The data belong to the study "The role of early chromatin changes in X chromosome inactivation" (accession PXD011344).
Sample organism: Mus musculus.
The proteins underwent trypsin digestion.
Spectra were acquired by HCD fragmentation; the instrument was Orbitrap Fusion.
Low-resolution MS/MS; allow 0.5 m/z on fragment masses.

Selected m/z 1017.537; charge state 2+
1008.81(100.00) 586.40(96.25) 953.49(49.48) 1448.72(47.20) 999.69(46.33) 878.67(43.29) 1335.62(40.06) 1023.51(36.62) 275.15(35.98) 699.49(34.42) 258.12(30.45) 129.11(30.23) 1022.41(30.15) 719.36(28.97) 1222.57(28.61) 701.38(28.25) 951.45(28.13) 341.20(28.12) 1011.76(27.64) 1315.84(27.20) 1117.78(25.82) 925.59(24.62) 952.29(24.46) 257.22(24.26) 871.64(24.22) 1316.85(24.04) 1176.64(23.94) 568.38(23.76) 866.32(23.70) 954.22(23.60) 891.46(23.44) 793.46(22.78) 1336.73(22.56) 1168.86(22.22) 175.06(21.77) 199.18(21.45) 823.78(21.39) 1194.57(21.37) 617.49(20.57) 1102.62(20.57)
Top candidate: FMSHSEFKDLILPTIQK, confident
Modifications: none
Monoisotopic mass: 2033.0656 Da
Bonds covered: 8 of 16
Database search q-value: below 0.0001
Organism: Mus musculus
Order not fixed by the main ion series: F1-M2, S3-E6, K8-D9, P13-I15, Q16-K17
Peak assignments: 1008.81 = precursor-H2O²⁺, 586.40 = y5, 1448.72 = b12, 878.67 = y15²⁺, 1335.62 = b11, 275.15 = y2, 699.49 = y6, 258.12 = y2-NH3, 129.11 = y1-H2O, 719.36 = b6, 1222.57 = b10, 701.38 = b6-H2O, 1315.84 = y11, 925.59 = y8, 257.22 = y2-H2O, 1316.85 = y11 M+1, 568.38 = y5-H2O, 866.32 = b7, 1336.73 = b11 M+1, 1168.86 = y10, 1194.57 = a10